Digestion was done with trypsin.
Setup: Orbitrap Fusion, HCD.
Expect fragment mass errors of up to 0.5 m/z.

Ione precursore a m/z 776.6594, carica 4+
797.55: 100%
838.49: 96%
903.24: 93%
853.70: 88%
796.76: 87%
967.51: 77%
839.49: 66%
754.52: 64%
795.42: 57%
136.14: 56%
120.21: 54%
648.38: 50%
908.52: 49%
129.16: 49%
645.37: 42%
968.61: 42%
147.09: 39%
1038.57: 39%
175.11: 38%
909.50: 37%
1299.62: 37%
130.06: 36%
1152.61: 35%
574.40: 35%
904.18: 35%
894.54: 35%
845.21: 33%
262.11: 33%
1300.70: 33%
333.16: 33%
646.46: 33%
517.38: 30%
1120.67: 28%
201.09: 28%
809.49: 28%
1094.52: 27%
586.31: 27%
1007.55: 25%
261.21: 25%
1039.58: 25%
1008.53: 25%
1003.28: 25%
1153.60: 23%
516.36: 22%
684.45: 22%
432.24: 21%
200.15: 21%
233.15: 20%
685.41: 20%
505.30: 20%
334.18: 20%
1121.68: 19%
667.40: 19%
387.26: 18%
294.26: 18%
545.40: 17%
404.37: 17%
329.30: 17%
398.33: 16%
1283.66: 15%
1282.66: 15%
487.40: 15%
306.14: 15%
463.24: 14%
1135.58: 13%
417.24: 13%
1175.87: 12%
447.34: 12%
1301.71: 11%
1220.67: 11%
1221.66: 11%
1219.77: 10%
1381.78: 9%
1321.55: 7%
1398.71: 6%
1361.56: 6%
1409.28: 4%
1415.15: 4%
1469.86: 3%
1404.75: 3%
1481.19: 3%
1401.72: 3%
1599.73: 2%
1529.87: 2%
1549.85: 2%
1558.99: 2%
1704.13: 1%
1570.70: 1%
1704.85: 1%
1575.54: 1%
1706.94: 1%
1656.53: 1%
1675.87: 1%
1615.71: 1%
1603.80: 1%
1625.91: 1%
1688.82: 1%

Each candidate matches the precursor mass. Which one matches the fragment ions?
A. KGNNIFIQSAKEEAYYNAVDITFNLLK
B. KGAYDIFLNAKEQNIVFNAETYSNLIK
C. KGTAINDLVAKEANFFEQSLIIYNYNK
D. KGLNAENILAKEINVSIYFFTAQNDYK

B = KGAYDIFLNAKEQNIVFNAETYSNLIK. In terms of matched b and y ions, the counts are 2 for A, 19 for B, 7 for C and 10 for D.

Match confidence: 0.99
Annotated peaks: y1 +K (147.09), y4 +NLI (487.40), y5 +S (574.40), y7 +TY (838.49), y8 +E (967.51), y9 +A (1038.57), y10 +N (1152.61), y11 +F (1299.62), y12 +V (1398.71), y14 +NI (1625.91), b6 (648.38), b7 +F (795.42), b7 2+ (398.33), b8 +L (908.52), b14 2+ (796.76), b15 2+ +I (853.70), b16 2+ +V (903.24), y10-NH3 (1135.58), y11-NH3 (1282.66), y12-NH3 (1381.78), y21-H2O 2+ (1219.77), y24-H2O 2+ (1415.15), y1-H2O or b3 2+ (129.16), immonium F (120.21), immonium Y (136.14), y7 13C (839.49), y8 13C (968.61), y9 13C (1039.58), y10 13C (1153.60), y11-NH3 13C (1283.66), y11 13C (1300.70)